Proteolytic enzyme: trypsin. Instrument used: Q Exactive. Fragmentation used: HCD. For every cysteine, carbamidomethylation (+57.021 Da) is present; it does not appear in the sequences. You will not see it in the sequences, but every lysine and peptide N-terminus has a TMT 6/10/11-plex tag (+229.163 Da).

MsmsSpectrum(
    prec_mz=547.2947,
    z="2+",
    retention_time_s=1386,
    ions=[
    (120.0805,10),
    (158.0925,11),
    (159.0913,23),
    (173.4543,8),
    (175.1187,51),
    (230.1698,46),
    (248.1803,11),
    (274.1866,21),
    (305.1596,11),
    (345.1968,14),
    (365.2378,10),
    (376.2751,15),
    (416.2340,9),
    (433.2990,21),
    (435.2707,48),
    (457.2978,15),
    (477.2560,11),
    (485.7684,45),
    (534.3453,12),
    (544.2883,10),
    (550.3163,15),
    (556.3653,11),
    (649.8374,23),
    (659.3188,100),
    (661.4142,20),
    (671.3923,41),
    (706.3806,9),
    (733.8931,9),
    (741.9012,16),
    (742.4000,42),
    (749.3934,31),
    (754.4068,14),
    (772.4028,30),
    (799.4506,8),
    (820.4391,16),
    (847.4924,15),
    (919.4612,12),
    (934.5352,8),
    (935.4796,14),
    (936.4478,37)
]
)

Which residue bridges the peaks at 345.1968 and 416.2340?
The step is 71.0372; alanine (A) has residue mass 71.0371 and matches it.

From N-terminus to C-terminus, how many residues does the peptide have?
7 amino acid residues.

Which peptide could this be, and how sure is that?
DAQDLFR
Confidence: 99%
Competing matches: none in contention

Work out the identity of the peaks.
175.1187  y1
435.2707  y3
749.3934  y6
345.1968  b1
416.2340  b2
544.2883  b3
659.3188  b4
772.4028  b5
158.0925  y1-NH3
305.1596  y2-NH3
120.0805  Imm-F
230.1698  tag ion

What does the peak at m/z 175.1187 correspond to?
m/z 175.1187 is y1: the last residue (R), charge 1+.

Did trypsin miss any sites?
Zero missed sites.